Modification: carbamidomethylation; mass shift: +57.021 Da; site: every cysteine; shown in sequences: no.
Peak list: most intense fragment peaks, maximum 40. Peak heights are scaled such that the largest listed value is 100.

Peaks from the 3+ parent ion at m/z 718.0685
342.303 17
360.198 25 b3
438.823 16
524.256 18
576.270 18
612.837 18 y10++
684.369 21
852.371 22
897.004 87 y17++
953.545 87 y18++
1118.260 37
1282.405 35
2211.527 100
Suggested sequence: M[Oxidation]VIAAAGAVKHEEVVEQVKK
Match probability: 0.60

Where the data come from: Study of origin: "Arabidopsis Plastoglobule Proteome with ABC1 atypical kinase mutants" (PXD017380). Sample organism: Arabidopsis thaliana. Sample details: strain: Col-0; time: 2.5 weeks growth; medium: soil, 16 hour photoperiod. Proteins were subjected to digestion with trypsin. Data were collected on Q Exactive.